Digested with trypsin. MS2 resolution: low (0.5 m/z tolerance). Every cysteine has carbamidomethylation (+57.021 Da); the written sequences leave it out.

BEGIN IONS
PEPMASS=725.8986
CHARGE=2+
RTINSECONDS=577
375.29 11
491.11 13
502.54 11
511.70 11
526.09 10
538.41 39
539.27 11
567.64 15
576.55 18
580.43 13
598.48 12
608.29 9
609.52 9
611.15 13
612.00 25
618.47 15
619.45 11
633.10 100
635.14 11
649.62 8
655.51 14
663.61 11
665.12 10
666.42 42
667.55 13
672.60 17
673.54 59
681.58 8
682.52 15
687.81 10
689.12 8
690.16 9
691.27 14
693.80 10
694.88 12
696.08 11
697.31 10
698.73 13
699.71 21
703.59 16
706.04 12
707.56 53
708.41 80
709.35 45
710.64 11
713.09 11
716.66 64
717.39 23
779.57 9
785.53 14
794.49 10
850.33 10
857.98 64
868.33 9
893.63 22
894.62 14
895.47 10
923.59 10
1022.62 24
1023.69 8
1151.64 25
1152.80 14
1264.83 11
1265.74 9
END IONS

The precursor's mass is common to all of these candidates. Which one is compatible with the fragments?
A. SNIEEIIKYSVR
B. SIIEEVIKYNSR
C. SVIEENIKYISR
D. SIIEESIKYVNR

C, which is SVIEENIKYISR.

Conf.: 0.99
Fragment matches: 375.29 (y3+), 538.41 (y4+), 539.27 (y4+ isotope), 576.55 (y9++), 633.10 (y10++), 666.42 (y5+), 667.55 (y5+ isotope), 673.54 (y11-H2O++), 682.52 (y11++), 716.66 (prec-H2O++), 779.57 (y6+), 785.53 (b7+), 893.63 (y7+), 894.62 (y7+ isotope), 1022.62 (y8+), 1023.69 (y8+ isotope), 1151.64 (y9+), 1152.80 (y9+ isotope), 1264.83 (y10+), 1265.74 (y10+ isotope)